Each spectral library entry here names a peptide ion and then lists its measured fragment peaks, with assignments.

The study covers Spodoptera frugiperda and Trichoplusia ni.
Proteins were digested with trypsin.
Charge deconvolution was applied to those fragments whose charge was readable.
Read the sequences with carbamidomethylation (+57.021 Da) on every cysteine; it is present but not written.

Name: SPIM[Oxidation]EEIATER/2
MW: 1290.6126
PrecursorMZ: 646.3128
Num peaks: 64
110.071 26
115.087 9
120.081 33
129.102 80
130.086 22
136.076 84
141.066 10
147.113 32
157.097 54 a2
158.091 14 y1-NH3
173.128 18
175.119 100 y1
180.102 12
183.149 37
185.092 54 b2
197.128 25
199.180 30
201.123 15
211.144 15
213.087 10
215.139 35
216.098 10
225.121 12
226.118 23
227.175 33
230.080 10
235.143 15
243.136 13
244.093 12
244.166 11
249.124 13
250.126 17
277.119 15
280.165 21 b3-H2O
288.202 12
289.133 17
298.176 18 b3
313.158 13
340.259 14
354.166 9 int(EEI-H2O)
372.176 10 int(EEI)
402.218 23
405.209 11 y3
476.245 24 y4
487.265 13
589.332 29 y5
652.341 11
716.376 11
718.373 36 y6
749.370 14
758.368 9
773.415 13
780.434 12
804.409 14
847.415 60 y7
930.451 86 y8-CH4SO
968.503 36
994.449 33 y8
1032.502 21
1043.534 43 y9-CH4SO
1140.594 11 y10-CH4SO
1204.586 12 y10
1291.647 44
1669.726 10
Certainty: 99%